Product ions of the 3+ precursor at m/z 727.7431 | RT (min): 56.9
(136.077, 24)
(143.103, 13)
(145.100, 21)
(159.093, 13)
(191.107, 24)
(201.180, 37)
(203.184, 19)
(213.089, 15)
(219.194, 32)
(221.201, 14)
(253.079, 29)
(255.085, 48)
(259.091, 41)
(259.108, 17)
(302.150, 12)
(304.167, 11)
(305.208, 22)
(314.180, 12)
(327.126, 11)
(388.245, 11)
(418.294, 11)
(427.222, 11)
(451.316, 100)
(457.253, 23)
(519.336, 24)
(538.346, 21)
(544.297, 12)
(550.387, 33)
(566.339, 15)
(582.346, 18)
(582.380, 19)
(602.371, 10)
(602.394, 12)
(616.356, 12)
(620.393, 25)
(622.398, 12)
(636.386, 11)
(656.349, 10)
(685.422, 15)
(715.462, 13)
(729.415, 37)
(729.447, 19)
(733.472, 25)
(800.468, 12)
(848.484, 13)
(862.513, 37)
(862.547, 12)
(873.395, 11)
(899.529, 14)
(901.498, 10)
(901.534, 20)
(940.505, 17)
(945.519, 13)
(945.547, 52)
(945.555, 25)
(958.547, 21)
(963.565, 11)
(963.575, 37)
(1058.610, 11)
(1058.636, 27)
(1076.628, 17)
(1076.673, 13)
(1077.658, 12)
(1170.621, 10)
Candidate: [+304.2054]-TLTLETLFGTAFMK[+304.2054] (confidence 99%)
Modified residues: an iTRAQ 8-plex tag on the N-terminus and an iTRAQ 8-plex tag on K14
Chemical formula: C87[13C]14H165N21[15N]2O27S
Calculated mass: 2180.2376 Da
Mass error: -13.8 ppm
Backbone bonds with an ion: 12 of 13
What each peak is:
y1 451.316
y2 582.346
y3 729.415
y4 800.468
y5 901.498
y6 958.547
b2 519.336
b3 620.393
b4 733.472
b5 862.513
b6 963.565
b7 1076.628
y6-H2O 940.505
y7-H2O^2 544.297
b3-H2O 602.371
b4-H2O 715.462
b6-H2O 945.555
b7-H2O 1058.636

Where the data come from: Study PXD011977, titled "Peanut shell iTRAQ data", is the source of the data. Material from Arachis hypogaea was analysed. Sample details: run type: fraction series; material: shell; extract: high-pH reversed-phase peptide fraction; itraq channels: mixed treatment conditions. Digestion of the proteins employed trypsin. For these measurements the instrument was TripleTOF 5600.